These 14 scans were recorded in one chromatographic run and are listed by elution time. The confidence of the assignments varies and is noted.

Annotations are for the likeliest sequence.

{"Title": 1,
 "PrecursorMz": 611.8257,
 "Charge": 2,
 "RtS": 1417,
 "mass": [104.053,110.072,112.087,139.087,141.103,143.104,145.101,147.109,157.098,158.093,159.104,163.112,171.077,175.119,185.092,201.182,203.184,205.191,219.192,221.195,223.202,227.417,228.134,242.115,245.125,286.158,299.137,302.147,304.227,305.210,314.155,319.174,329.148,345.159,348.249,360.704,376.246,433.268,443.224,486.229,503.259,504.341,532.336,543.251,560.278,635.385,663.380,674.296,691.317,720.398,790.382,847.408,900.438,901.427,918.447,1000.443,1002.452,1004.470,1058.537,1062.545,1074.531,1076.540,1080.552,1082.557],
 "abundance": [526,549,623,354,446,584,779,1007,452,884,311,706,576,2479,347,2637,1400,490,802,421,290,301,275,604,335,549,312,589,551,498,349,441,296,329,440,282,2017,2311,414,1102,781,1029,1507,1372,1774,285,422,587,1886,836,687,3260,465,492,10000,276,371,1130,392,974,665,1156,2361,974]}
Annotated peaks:
m/z 847.408: y9
m/z 175.119: y1
m/z 433.268: b2
m/z 376.246: b1
m/z 691.317: y7
m/z 560.278: y6
m/z 532.336: b3
m/z 543.251: y6-NH3
m/z 486.229: y5-NH3
m/z 504.341: a3
m/z 158.093: y1-NH3
m/z 720.398: b5
m/z 503.259: y5
m/z 790.382: y8
m/z 112.087: immonium R-NH3
m/z 242.115: int. GP[+15.9949]A
m/z 302.147: y3-NH3
m/z 674.296: y7-NH3
m/z 171.077: int. GP[+15.9949]
m/z 104.053: immonium M
m/z 305.210: whole tag
m/z 157.098: int. GV
m/z 319.174: y3
m/z 348.249: a1
m/z 663.380: b4
m/z 185.092: int. P[+15.9949]A
m/z 245.125: y2-NH3
m/z 345.159: int. GVMG
m/z 299.137: int. GP[+15.9949]AG
m/z 635.385: a4
Proposed sequence: [+304.2054]-AGVMGP[+15.9949]AGSR, probability 0.75

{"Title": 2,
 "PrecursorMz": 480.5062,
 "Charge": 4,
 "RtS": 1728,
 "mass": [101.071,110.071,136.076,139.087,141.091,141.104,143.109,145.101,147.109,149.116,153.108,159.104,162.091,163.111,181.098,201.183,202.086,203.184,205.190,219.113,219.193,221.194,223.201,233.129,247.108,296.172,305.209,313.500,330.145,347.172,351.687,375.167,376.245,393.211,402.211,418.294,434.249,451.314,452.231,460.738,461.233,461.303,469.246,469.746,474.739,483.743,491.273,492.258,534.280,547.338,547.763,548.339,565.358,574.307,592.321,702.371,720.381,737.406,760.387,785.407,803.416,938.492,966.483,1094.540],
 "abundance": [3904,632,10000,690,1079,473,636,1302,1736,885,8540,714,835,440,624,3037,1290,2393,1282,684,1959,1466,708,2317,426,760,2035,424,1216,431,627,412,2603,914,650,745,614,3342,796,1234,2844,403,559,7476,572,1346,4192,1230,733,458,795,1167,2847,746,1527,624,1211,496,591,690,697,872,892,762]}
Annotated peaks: -
Proposed sequence: no peptide assigned

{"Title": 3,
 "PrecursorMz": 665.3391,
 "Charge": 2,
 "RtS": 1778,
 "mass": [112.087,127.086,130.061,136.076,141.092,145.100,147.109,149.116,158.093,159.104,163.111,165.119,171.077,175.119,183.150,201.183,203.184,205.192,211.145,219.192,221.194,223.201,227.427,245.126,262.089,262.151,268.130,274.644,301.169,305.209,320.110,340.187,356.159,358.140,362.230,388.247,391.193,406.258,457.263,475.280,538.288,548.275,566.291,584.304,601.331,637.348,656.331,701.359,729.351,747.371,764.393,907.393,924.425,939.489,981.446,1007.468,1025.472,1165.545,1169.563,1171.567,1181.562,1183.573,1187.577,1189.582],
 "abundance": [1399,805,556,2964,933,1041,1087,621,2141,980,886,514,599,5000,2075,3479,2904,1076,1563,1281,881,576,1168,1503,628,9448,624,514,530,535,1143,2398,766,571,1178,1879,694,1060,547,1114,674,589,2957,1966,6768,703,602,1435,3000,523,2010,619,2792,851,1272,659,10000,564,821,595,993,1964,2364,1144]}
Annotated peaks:
m/z 262.151: y2
m/z 601.331: y5
m/z 175.119: y1
m/z 729.351: b3
m/z 136.076: immonium Y
m/z 566.291: b2
m/z 924.425: y7
m/z 340.187: int. PLE
m/z 158.093: y1-NH3
m/z 183.150: int. PL-CO
m/z 764.393: y6
m/z 584.304: y5-NH3
m/z 211.145: int. PL
m/z 245.126: y2-NH3
m/z 701.359: a3
m/z 112.087: immonium R-NH3
m/z 406.258: b1
m/z 939.489: b5
m/z 391.193: y3
m/z 907.393: y7-NH3
m/z 656.331: p-H2O++
m/z 548.275: b2-H2O
m/z 301.169: y5++
m/z 747.371: y6-NH3
Proposed sequence: [+304.2054]-TC[+57.0215]YPLESR, probability 0.99
Precursor mass error: -4.9 ppm | Order not shown by the fragments: P4-L5

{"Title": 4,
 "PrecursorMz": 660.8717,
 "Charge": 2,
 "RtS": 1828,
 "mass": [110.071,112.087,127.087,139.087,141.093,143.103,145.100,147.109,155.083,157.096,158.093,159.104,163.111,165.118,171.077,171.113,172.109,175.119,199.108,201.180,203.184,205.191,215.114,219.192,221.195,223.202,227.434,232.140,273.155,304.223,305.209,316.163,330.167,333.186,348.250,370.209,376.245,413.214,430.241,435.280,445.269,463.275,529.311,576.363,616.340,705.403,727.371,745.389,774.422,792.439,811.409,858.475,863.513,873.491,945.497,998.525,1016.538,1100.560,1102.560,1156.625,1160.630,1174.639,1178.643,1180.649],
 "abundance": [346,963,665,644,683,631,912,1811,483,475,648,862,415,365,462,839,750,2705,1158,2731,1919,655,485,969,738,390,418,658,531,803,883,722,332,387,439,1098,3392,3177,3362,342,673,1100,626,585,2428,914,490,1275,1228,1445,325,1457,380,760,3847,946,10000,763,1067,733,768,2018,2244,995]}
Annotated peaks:
m/z 945.497: y9
m/z 376.245: b1
m/z 430.241: y4
m/z 413.214: y4-NH3
m/z 175.119: y1
m/z 616.340: y6
m/z 858.475: y8
m/z 792.439: b5
m/z 745.389: y7
m/z 774.422: b5-H2O
m/z 199.108: int. PT
m/z 463.275: b2
m/z 112.087: immonium R-NH3
m/z 705.403: b4
m/z 171.113: int. PT-CO
m/z 873.491: b6-H2O
m/z 316.163: y3-NH3
m/z 445.269: b2-H2O
m/z 232.140: y2
m/z 158.093: y1-NH3
m/z 529.311: y5
m/z 576.363: b3
m/z 727.371: y7-H2O
m/z 215.114: y2-NH3
m/z 348.250: a1
m/z 333.186: y3
m/z 435.280: a2
m/z 330.167: int. SLE
Proposed sequence: [+304.2054]-ASLESVPTGR, probability 0.99
Precursor mass error: -4.8 ppm | Order not shown by the fragments: none

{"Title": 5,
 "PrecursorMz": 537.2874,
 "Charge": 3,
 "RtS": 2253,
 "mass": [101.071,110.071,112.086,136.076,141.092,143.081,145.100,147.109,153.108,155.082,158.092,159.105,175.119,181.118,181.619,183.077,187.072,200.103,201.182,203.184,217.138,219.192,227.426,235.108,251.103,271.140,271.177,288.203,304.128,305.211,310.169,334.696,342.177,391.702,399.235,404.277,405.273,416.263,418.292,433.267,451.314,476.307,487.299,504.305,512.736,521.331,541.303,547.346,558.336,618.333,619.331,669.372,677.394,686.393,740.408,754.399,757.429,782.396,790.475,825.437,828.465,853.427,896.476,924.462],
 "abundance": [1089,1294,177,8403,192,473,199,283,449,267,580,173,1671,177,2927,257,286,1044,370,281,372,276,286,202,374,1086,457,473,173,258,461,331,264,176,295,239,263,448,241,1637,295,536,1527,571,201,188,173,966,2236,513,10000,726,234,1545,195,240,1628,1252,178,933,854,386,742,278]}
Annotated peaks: -
Proposed sequence: unassigned

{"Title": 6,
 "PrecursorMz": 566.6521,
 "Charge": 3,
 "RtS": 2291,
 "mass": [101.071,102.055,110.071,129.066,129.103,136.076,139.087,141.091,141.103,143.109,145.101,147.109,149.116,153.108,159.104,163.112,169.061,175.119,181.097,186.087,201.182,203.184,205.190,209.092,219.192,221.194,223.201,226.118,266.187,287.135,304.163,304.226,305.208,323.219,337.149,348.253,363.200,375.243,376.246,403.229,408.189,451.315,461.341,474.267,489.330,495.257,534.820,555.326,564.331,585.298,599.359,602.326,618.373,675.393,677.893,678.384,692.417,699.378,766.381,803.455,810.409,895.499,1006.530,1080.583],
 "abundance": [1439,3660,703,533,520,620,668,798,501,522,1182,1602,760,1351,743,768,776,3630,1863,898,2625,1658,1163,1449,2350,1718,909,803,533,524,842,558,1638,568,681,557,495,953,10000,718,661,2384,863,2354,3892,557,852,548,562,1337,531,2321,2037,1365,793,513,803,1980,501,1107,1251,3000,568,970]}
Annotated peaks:
m/z 376.246: b1
m/z 489.330: b2
m/z 102.055: immonium E
m/z 175.119: y1
m/z 895.499: y8
m/z 474.267: y4
m/z 602.326: y5
m/z 618.373: b3
m/z 699.378: y6
m/z 181.097: int. T[-18.0106]P
m/z 101.071: immonium Q
m/z 675.393: b4
m/z 585.298: y5-NH3
m/z 803.455: b5
m/z 1080.583: y10
m/z 186.087: int. GQ
m/z 461.341: a2
m/z 304.163: y2
m/z 226.118: int. PQ
m/z 403.229: y3
m/z 1006.530: y9-NH3
m/z 348.253: a1
m/z 287.135: y2-NH3
Proposed sequence: [+304.2054]-ALEGQLT[-18.0106]PQAVER, probability 0.90
Precursor mass error: -4.1 ppm | Order not shown by the fragments: L6-T7

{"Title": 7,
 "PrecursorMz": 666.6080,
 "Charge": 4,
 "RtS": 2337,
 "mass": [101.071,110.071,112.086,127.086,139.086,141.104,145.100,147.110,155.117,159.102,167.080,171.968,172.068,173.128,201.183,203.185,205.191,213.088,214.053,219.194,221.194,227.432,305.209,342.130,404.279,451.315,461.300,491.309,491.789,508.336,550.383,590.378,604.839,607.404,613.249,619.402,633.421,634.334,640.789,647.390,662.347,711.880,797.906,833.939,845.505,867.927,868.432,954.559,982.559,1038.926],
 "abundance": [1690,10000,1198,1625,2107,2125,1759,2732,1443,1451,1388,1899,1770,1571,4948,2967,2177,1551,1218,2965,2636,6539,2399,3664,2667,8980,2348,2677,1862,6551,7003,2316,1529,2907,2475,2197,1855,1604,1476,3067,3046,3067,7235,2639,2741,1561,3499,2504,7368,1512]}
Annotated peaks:
m/z 110.071: immonium H
m/z 451.315: y1
m/z 982.559: b6
m/z 797.906: b12++
m/z 550.383: y2
m/z 342.130: int. PED
m/z 711.880: b10++
m/z 662.347: b9++
m/z 491.309: b2
m/z 404.279: b1
m/z 954.559: a6
m/z 590.378: b3
m/z 491.789: b6++
m/z 633.421: y3-CH4SO
m/z 867.927: b14-H2O++
m/z 604.839: b8++
Proposed sequence: [+304.2054]-VSVPTH[+57.0215]PEDVGDASLTM[+15.9949]VK[+304.2054], probability 0.45

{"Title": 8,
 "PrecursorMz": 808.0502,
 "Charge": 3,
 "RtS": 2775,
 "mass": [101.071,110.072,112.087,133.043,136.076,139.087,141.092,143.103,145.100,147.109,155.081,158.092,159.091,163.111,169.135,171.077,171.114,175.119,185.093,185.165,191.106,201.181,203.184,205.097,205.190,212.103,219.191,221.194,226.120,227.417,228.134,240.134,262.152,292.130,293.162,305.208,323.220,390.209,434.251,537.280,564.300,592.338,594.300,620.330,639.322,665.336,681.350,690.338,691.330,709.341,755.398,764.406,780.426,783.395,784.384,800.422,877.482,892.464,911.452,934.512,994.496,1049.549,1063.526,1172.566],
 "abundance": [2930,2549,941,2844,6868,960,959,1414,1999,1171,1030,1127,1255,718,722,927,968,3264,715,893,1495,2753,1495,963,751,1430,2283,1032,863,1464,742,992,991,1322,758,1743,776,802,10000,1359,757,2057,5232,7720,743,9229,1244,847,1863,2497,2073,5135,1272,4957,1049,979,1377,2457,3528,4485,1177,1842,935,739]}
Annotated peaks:
m/z 434.251: b1
m/z 665.336: y6
m/z 620.330: b2
m/z 136.076: immonium Y
m/z 594.300: y5
m/z 764.406: y7
m/z 783.395: b3
m/z 934.512: y9
m/z 911.452: b4
m/z 175.119: y1
m/z 101.071: immonium Q
m/z 133.043: immonium C(cam)
m/z 755.398: a3
m/z 592.338: a2
m/z 1049.549: y10
m/z 877.482: y8
m/z 537.280: y4
m/z 292.130: int. YQ
m/z 159.091: immonium W
m/z 994.496: b5-H2O
m/z 158.092: y1-NH3
m/z 262.152: y2
m/z 171.114: int. GL
m/z 205.097: int. GF
m/z 112.087: immonium R-NH3
m/z 390.209: y3
m/z 228.134: int. VAG
Proposed sequence: [+304.2054]-EWYQTC[+57.0215]SNN[+0.9840]GLVAGFQSR, probability 0.90
Precursor mass error: -1.6 ppm | Species: Capra hircus | Order not shown by the fragments: T5-N8

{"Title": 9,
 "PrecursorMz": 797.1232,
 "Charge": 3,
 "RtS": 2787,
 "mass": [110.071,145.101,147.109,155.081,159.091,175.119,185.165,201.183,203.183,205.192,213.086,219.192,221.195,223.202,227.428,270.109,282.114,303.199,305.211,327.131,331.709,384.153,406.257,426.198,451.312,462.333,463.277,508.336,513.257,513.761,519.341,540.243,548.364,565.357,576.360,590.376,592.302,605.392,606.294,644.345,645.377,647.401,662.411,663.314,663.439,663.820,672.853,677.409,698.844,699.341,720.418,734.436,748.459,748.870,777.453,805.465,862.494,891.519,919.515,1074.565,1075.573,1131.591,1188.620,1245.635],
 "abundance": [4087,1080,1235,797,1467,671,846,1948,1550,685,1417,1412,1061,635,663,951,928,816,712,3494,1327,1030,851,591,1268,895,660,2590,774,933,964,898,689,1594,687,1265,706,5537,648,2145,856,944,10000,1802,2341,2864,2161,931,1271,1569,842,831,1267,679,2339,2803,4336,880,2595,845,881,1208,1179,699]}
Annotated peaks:
m/z 605.392: y3
m/z 862.494: b7
m/z 327.131: int. GPD[+57.0215]
m/z 805.465: b6
m/z 508.336: y2
m/z 451.312: y1
m/z 748.459: b5
m/z 590.376: b3
m/z 1131.591: b9
m/z 519.341: b2
m/z 270.109: int. DPG
m/z 677.409: b4
m/z 406.257: b1
m/z 720.418: y4
m/z 303.199: y3++
m/z 305.211: whole tag
m/z 1245.635: b10
Proposed sequence: [+304.2054]-TLASAGGPD[+57.0215]NVVLLDPGK[+304.2054], probability 0.65

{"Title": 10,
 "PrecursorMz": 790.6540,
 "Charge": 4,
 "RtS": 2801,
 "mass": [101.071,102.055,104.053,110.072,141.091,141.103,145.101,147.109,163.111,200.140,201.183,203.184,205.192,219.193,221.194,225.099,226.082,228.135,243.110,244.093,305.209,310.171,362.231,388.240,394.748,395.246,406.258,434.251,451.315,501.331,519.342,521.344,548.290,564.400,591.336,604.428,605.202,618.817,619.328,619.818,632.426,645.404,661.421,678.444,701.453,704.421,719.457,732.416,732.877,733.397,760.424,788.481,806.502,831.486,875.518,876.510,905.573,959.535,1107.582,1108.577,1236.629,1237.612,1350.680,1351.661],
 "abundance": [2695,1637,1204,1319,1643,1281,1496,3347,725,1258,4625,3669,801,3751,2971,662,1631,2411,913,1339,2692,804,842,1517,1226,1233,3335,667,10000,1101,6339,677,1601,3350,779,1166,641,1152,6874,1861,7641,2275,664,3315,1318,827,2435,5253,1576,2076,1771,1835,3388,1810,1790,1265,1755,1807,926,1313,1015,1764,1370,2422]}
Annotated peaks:
m/z 451.315: y1
m/z 619.328: b3
m/z 732.416: b4
m/z 406.258: a1
m/z 101.071: immonium Q
m/z 305.209: whole tag
m/z 645.404: y3
m/z 831.486: b5
m/z 959.535: b6
m/z 760.424: y4
m/z 102.055: immonium E
m/z 548.290: b2
m/z 244.093: int. ADG
m/z 110.072: immonium H
m/z 104.053: immonium M
m/z 704.421: a4
m/z 591.336: a3
m/z 434.251: b1
Proposed sequence: [+304.2054]-ENALVQMADGSQAQLAMSHLN[+0.9840]GHK[+304.2054], probability 0.90
Precursor mass error: -6.1 ppm | Species: Capra hircus | Order not shown by the fragments: M7-L20, G22-H23

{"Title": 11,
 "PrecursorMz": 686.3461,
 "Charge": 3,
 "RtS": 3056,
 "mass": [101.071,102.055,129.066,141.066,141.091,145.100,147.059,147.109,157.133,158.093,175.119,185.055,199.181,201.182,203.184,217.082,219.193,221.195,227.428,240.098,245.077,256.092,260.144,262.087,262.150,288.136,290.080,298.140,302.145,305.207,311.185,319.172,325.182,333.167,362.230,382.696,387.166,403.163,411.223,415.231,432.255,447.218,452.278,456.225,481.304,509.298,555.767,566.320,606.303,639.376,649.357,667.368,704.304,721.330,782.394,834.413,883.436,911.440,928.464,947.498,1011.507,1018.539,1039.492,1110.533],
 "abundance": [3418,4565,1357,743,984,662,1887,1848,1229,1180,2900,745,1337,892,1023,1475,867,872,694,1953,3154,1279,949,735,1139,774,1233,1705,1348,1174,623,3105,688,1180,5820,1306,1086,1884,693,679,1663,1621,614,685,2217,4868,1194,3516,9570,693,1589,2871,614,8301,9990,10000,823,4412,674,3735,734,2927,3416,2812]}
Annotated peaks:
m/z 834.413: y7
m/z 782.394: b5
m/z 606.303: y5
m/z 721.330: y6
m/z 362.230: b1
m/z 509.298: b2
m/z 102.055: immonium E
m/z 911.440: b6
m/z 947.498: y8
m/z 566.320: b3
m/z 101.071: immonium Q
m/z 1039.492: b7
m/z 245.077: int. DE
m/z 319.172: y3
m/z 1018.539: y9
m/z 175.119: y1
m/z 667.368: b4
m/z 1110.533: b8
m/z 481.304: a2
m/z 403.163: int. IDC[+71.0371]
m/z 432.255: y4
m/z 649.357: b4-H2O
m/z 217.082: int. TD
m/z 302.145: y3-NH3
m/z 290.080: int. DC[+71.0371]
m/z 158.093: y1-NH3
m/z 262.150: y2
m/z 260.144: int. C[+71.0371]L-CO
m/z 288.136: int. C[+71.0371]L
m/z 262.087: int. DC[+71.0371]-CO
m/z 1011.507: a7
m/z 639.376: a4
m/z 415.231: y4-NH3
m/z 704.304: y6-NH3
Proposed sequence: [+304.2054]-GFGTDEQAIIDC[+71.0371]LGSR, probability 0.90
Precursor mass error: -1.8 ppm | Order not shown by the fragments: none

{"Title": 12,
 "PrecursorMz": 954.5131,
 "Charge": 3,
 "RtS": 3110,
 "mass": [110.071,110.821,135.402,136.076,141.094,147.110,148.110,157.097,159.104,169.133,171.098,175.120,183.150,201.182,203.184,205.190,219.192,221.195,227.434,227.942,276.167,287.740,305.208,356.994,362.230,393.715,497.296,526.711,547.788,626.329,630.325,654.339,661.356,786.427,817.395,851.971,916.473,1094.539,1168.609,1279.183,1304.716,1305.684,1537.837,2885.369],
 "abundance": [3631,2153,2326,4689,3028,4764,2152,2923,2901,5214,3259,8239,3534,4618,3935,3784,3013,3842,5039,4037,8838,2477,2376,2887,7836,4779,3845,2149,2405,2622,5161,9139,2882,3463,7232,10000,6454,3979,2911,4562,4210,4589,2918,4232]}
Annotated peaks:
m/z 654.339: b3
m/z 276.167: y2
m/z 175.120: y1
m/z 362.230: b1
m/z 817.395: b4
m/z 916.473: b5
m/z 630.325: y5
m/z 393.715: y6++
m/z 136.076: immonium Y
m/z 1304.716: y11-NH3
m/z 1094.539: y9-NH3
m/z 497.296: a2
m/z 786.427: y6
m/z 661.356: y11++
m/z 547.788: y9-NH3++
Proposed sequence: [+304.2054]-GYEYVLEPSPVPLPLDRPQETR via the M+2 peak, probability 0.90
Order not shown by the fragments: Y2-E3, L6-V11, P12-D16, P18-E20

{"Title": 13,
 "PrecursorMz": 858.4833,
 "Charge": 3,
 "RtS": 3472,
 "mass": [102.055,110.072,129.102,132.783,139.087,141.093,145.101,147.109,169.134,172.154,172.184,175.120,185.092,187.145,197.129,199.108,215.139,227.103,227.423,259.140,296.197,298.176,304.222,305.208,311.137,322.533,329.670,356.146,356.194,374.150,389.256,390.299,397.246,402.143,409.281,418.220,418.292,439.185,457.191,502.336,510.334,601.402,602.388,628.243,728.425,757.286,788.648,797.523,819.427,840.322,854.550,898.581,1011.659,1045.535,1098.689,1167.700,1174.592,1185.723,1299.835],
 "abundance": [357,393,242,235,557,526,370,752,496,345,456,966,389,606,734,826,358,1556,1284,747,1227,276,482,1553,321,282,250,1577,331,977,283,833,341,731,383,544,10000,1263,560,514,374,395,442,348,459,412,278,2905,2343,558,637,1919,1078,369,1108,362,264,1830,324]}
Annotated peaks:
m/z 418.292: b1
m/z 797.523: y7
m/z 819.427: b5
m/z 898.581: y8
m/z 1185.723: y11
m/z 227.103: int. PE
m/z 296.197: int. PVV
m/z 1098.689: y10
m/z 1011.659: y9
m/z 175.120: y1
m/z 390.299: a1
m/z 199.108: int. TP
m/z 259.140: y2-NH3
m/z 197.129: int. PV
m/z 402.143: int. PSGC[+57.0215]
m/z 187.145: int. TL-CO
m/z 502.336: y4
m/z 169.134: int. PV-CO
m/z 602.388: b3
m/z 601.402: y5
m/z 185.092: int. PS
m/z 409.281: int. PVVI
m/z 1045.535: b7
m/z 1167.700: y11-H2O
m/z 215.139: int. TL
m/z 102.055: immonium E
m/z 628.243: int. PSGC[+57.0215]PE
m/z 397.246: int. TPVV
m/z 389.256: y3
m/z 298.176: int. TPV
Proposed sequence: [+304.2054]-IPSGC[+57.0215]PEQTLSSLTPVVILTR via the M+1 peak, probability 0.98
Order not shown by the fragments: P2-S3, G4-C5, P6-E7, Q8-L10, P15-V16, L19-T20

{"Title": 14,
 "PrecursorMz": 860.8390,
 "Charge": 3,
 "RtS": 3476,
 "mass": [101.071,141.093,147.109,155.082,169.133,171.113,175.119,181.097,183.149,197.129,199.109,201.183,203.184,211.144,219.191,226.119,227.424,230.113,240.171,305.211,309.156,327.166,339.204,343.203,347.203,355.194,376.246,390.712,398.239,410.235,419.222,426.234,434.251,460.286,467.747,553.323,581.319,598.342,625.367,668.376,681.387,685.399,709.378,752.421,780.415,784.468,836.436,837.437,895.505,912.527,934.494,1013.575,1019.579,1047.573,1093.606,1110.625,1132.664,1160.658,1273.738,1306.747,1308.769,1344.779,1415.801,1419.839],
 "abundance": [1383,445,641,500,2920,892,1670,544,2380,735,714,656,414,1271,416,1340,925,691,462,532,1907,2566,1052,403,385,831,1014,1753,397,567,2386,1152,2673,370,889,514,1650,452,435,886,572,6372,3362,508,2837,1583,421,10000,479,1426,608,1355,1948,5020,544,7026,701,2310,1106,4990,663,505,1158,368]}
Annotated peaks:
m/z 837.437: b5
m/z 1110.625: y10
m/z 685.399: y6
m/z 1047.573: b7
m/z 1306.747: y12
m/z 709.378: b3
m/z 169.133: int. PV-CO
m/z 780.415: b4
m/z 434.251: b1
m/z 327.166: int. PTQ
m/z 183.149: int. PL-CO
m/z 1160.658: b8
m/z 1019.579: a7
m/z 309.156: int. PTQ-H2O
m/z 175.119: y1
m/z 581.319: b2
m/z 784.468: y7
m/z 912.527: y8
m/z 101.071: immonium Q
m/z 1013.575: y9
m/z 226.119: int. PQ
m/z 211.144: int. PL
m/z 426.234: int. VPTQ
m/z 1273.738: b9
m/z 339.204: int. PQL
m/z 171.113: int. PT-CO
m/z 668.376: y6-NH3
m/z 197.129: int. PV
m/z 199.109: int. PT
m/z 1132.664: a8
m/z 230.113: int. TQ
m/z 934.494: b6
m/z 681.387: a3
m/z 1093.606: y10-NH3
m/z 181.097: int. PT-H2O
m/z 305.211: whole tag
m/z 553.323: a2
m/z 752.421: a4
m/z 155.082: int. GP
m/z 895.505: y8-NH3
m/z 343.203: y6++
m/z 347.203: y3
m/z 460.286: y4
m/z 1419.839: y13
Proposed sequence: [+304.2054]-EFQAGPLLLPVPTQVPQLATR via the M+1 peak, probability 0.90
Species: Capra hircus | Order not shown by the fragments: P10-V11, P16-Q17, A19-T20

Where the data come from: Sample: Capra hircus. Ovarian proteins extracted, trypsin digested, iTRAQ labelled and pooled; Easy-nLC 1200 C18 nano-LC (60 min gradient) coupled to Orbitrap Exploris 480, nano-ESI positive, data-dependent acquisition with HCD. The sample: strain: Anhui white goat; material: ovary; itraq mix: prepubertal and pubertal ovaries. The protease used was trypsin.